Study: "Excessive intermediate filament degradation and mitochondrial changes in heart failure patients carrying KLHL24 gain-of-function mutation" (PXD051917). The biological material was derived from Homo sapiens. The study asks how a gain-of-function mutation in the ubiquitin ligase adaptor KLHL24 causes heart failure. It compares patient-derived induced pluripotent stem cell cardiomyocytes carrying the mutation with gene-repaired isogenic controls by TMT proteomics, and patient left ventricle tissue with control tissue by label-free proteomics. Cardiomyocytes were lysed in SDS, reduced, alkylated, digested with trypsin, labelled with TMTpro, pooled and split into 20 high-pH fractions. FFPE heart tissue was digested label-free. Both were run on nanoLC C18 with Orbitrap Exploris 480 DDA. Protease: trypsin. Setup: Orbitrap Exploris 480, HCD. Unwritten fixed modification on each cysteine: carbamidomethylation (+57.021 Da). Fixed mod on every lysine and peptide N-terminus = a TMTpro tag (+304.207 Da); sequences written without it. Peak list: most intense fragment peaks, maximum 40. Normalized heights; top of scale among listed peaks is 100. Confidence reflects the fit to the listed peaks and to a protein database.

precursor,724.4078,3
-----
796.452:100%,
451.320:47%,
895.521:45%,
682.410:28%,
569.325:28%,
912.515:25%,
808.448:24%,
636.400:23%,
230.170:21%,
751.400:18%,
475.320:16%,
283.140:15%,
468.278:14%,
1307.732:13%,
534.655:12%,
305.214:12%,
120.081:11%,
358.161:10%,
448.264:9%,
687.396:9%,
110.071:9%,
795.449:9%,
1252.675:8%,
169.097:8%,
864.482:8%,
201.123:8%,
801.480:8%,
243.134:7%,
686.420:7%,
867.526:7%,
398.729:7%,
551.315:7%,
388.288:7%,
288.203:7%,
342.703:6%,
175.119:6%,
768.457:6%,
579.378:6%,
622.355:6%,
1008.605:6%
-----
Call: GLM(ox)EIPANLPEGIVEIR (almost certain)
Elemental formula: C90[13C]7H164N22[15N]2O29S
Theoretical neutral mass: 2170.1992 Da
Precursor mass error: +1.1 ppm
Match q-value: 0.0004
From protein: Slit homolog 3 protein (SLIT3, O75094)
Ions assigned:
mz,ion
175.119,y1
288.203,y2
305.214,cleaved tag
475.320,b2
622.355,b3
686.420,y6
687.396,b4-CH4SO
751.400,b4
864.482,b5
912.515,y8
1307.732,y12
Further peaks fit a co-eluting peptide: YTLNVLEDLGDGQK (3+), giving y1 451.320, b2 569.325, y2 579.378, y3 636.400, b3 682.410, b4 796.452, y5 808.448, b5 895.521, b6 1008.605, b8 1252.675